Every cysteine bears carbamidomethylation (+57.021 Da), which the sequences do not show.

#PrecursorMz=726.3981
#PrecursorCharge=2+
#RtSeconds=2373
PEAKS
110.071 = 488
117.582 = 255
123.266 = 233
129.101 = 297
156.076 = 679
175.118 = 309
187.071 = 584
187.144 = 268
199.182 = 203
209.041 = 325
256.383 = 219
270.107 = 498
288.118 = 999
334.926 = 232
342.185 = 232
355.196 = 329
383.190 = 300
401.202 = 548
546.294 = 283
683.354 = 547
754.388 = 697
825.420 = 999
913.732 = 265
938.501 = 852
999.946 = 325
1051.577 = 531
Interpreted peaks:
H immonium 110.071
y1 175.118
b2 187.071
b3-H2O 270.107
b3 288.118
b4-H2O 383.190
b4 401.202
y5 546.294
y6 683.354
y7 754.388
y8 825.420
y9 938.501
y10 1051.577
Proposed peptides:
* GETILIAAHGNSLR: 99%
PTMs: none; Elemental formula: C62H106N20O20; Precursor error: -5.2 ppm; Matched intensity: 66%; Bonds covered: 9 of 13; Species: Nitrospira moscoviensis; Order taken from the database: G1-E2, G10-L13

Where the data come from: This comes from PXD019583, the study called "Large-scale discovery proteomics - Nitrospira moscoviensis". The specimen is from Nitrospira moscoviensis. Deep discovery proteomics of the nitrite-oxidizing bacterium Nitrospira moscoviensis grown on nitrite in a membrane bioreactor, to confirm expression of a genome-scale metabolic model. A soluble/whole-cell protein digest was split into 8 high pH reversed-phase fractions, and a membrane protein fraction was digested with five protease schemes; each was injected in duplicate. Digest: trypsin. Acquired on Q Exactive.